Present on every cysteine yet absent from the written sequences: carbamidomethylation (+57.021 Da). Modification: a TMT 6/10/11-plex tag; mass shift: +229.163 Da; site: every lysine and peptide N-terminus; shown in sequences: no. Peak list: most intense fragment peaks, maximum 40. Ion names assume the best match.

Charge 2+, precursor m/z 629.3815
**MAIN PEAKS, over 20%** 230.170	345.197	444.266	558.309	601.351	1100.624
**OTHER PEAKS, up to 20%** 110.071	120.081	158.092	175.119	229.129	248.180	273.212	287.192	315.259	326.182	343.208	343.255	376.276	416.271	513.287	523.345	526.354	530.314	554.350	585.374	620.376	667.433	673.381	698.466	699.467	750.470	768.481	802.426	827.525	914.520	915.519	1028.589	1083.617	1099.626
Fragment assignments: 175.12 = y1 | 343.21 = y3 | 287.19 = b1 | 554.35 = b4 | 667.43 = b5 | 768.48 = b6 | 158.09 = y1-NH3 | 229.13 = y2-NH3 | 326.18 = y3-NH3 | 750.47 = b6-H2O | 526.35 = a4 | 620.38 = p-H2O^2 | 120.08 = imm(F) | 230.17 = cleaved tag
Ranked matches:
* GGPILTFPAR (prob. 0.99)
Calculated monoisotopic mass: 1256.7444 Da
Matched intensity: 24%
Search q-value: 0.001
Residues the ladder does not order: G2-I4, P8-A9

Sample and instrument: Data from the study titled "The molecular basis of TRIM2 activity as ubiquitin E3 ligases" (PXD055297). Species in the dataset: Homo sapiens and Mus musculus. Recorded for this sample: method: TMT isobaric labelling, high pH reversed-phase fractionation, nanoLC-MS/MS DDA; fraction: fraction 3. Proteins were digested with trypsin. Ions fragmented via HCD.